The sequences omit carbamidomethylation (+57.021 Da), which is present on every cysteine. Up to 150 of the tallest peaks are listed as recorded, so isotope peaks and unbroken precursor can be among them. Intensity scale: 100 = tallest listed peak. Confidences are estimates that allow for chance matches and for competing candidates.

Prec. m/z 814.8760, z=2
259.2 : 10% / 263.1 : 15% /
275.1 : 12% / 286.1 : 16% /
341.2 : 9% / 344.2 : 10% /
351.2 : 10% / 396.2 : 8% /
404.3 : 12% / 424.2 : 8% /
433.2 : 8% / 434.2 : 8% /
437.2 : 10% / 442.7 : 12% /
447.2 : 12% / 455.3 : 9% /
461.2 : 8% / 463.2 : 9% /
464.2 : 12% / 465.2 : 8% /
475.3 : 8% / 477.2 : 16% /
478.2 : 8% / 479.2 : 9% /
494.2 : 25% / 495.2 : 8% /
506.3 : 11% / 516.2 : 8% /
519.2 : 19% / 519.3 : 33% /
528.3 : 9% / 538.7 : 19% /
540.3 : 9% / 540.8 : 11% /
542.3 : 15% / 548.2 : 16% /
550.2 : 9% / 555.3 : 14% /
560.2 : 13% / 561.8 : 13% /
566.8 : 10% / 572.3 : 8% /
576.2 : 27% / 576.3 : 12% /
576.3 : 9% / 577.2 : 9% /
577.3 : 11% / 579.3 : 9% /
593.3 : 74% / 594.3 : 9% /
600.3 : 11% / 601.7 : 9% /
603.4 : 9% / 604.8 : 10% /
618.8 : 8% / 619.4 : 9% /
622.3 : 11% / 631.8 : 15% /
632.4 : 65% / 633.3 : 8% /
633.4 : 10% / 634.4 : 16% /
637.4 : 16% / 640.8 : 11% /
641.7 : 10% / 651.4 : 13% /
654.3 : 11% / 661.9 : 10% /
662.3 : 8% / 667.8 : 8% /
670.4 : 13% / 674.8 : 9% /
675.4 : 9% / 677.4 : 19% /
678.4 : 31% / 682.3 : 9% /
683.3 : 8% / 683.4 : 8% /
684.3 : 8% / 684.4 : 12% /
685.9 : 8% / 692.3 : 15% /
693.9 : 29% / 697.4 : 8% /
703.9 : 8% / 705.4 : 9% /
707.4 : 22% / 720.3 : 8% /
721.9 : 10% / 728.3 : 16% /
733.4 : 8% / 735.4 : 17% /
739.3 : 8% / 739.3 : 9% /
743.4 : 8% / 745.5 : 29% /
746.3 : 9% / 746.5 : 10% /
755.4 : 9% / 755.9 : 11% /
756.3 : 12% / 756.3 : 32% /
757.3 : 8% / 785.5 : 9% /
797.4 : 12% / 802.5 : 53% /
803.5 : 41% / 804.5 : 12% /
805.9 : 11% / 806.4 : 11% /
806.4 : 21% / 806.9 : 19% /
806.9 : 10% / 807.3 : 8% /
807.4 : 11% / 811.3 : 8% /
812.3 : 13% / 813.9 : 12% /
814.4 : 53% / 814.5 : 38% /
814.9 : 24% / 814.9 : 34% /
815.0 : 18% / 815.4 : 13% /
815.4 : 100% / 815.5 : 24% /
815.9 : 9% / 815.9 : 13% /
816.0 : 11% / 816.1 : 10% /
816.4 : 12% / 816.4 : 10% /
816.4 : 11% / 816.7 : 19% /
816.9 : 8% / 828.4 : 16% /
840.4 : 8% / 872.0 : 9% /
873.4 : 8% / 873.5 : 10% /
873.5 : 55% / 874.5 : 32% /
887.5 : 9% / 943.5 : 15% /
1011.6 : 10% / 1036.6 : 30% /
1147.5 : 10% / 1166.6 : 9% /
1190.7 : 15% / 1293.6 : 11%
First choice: DFSNEYAGILDGEAK (very strong)
Elemental formula: C71H105N17O27
Mass error: +0.5 ppm
Matched intensity: 24%
Bonds covered: 9 of 14
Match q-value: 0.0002
Protein: Vacuolar protein sorting-associated protein 1 (VPS1, P21576)
Residues the ladder does not order: D1-F2, S3-N4, G12-K15
Identified fragments: b2 = 263.1 | y4 = 404.3 | b4-NH3 = 447.2 | b4 = 464.2 | y5 = 519.3 | b5-NH3 = 576.2 | b5 = 593.3 | b5 M+1 = 594.3 | y6 = 632.4 | y6 M+1 = 633.3 | a6 = 728.3 | b6-NH3 = 739.3 | y7 = 745.5 | y7 M+1 = 746.3 | b6 = 756.3 | y8 = 802.5 | precursor-H2O++ = 805.9 | y9 = 873.5 | y9 M+1 = 874.5 | y10 = 1036.6

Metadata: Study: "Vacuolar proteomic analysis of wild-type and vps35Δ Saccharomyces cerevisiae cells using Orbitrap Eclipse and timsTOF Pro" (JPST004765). Origin (species): Saccharomyces cerevisiae. Sample details: strain: BY4741; material: isolated vacuoles; genotype: wild type; time: stationary phase. The digest was prepared with trypsin. Fragment m/z values are accurate only to about 0.5.